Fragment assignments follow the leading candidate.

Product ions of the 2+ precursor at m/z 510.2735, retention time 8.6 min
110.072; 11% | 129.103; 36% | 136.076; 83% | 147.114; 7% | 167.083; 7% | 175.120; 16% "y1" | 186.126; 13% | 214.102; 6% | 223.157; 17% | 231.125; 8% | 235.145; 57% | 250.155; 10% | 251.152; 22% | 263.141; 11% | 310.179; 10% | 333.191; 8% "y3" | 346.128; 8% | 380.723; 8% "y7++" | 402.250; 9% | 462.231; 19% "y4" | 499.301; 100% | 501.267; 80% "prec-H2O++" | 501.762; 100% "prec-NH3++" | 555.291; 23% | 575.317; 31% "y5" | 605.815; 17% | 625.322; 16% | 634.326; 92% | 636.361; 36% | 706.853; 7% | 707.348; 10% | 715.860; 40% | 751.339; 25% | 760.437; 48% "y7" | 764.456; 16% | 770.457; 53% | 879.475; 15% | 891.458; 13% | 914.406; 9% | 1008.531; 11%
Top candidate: QMGKLESAR
Confidence in the match: 95%
Matched intensity: 28% | Bonds covered: 5 of 8 | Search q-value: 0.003 | Neutral mass: 1018.532 Da | Stretches of unproven order: Q1-M2, G3-K4, S7-A8

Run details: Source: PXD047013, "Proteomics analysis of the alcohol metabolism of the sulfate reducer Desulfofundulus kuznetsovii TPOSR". The sample was prepared from Desulfofundulus sp. TPOSR. Sample details: strain: TPOSR (DSM 110707); genome: GCF_011393055.1; material: cells; treatment: methanol (20 mM) as electron donor; time: mid-exponential phase. The proteins underwent trypsin digestion. Setup: Orbitrap Exploris 480, HCD.